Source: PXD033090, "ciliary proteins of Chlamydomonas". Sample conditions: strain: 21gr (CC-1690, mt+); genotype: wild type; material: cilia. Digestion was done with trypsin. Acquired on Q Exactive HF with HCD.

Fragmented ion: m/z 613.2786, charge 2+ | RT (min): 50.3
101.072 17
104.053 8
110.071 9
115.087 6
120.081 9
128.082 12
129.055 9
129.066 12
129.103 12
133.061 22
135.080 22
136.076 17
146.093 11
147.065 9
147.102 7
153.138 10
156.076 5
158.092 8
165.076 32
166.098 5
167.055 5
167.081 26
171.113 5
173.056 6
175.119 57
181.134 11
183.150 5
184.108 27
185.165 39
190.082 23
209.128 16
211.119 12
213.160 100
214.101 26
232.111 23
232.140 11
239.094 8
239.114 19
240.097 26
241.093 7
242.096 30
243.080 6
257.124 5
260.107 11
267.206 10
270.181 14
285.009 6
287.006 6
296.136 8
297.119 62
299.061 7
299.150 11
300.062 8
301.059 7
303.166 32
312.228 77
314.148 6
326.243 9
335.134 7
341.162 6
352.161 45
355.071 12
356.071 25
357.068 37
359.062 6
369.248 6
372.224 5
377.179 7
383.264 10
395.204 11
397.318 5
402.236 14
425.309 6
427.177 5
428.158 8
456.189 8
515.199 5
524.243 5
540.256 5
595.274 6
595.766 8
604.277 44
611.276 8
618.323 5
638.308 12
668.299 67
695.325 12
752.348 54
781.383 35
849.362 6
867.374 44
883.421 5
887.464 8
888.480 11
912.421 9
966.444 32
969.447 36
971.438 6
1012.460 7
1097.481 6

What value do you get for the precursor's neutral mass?
Subtract 1.00728 from the m/z and multiply the result by 2: 1224.543 Da.

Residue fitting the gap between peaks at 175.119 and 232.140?
The separation is 57.021, consistent with glycine (G) at residue mass 57.021.

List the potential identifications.
QMVDGGGWYGR
Probability correct: 99%
Other possibilities: none

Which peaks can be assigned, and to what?
175.119 (y1) | 232.140 (y2) | 395.204 (y3) | 638.308 (y5) | 695.325 (y6) | 752.348 (y7) | 867.374 (y8) | 966.444 (y9) | 1097.481 (y10) | 260.107 (b2) | 158.092 (y1-17) | 849.362 (y8-18) | 242.096 (b2-18) | 243.080 (b2-17) | 341.162 (b3-18) | 456.189 (b4-18) | 101.072 (a1) | 232.111 (a2) | 104.053 (imm(M)) | 136.076 (imm(Y))
Likely also present: QQGMLGSFSDR (2+, m/z 613.29): 257.124 (b2) | 314.148 (b3) | 377.179 (y3) | 524.243 (y4) | 611.276 (y5) | 668.299 (y6) | 781.383 (y7) | 912.421 (y8) | 969.447 (y9)